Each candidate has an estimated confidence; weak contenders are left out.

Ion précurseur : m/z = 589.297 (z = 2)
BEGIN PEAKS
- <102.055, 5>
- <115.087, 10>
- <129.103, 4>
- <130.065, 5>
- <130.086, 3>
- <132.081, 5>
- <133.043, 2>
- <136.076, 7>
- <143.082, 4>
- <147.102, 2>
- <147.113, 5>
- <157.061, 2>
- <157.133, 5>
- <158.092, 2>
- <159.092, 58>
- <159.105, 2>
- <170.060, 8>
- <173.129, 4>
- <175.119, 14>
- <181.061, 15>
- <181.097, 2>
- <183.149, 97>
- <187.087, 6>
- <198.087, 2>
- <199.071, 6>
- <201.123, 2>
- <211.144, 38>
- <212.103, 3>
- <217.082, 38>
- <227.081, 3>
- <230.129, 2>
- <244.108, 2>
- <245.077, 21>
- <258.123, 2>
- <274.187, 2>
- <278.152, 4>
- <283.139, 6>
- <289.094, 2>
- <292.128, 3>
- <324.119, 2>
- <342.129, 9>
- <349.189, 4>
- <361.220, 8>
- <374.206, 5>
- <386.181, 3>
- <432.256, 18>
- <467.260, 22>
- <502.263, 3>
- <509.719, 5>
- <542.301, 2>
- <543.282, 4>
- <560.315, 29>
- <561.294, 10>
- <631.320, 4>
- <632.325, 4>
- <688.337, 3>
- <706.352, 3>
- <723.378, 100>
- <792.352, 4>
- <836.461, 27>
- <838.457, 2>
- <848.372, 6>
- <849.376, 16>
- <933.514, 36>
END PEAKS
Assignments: y6 (723.378); internal PI-CO (183.149); a2 (217.082); internal PI (211.144); y8 (933.514); y5 (560.315); y7 (836.461); y8++ (467.260); b2 (245.077); y4 (432.256); y1 (175.119); b3 (342.129); y3 (361.220); Y immonium (136.076); E immonium (102.055); internal PIY (374.206); y5-NH3 (543.282); y6-NH3 (706.352); internal YQ (292.128); internal PIYQ (502.263); y2 (274.187); b3-H2O (324.119); y1-NH3 (158.092); y5-H2O (542.301)
Hits:
1. DEPIYQASVR | near certain, 99%
Mods: none; Intensity explained: 68%; Bonds covered: 8 of 9; Order not shown by the fragments: D1-E2

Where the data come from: Sample species: Chlamydomonas reinhardtii. The sample: strain: 21gr (CC-1690, mt+); genotype: wild type; material: cilia. The digestion used trypsin. The instrument in this experiment was Q Exactive HF; ions were fragmented by HCD.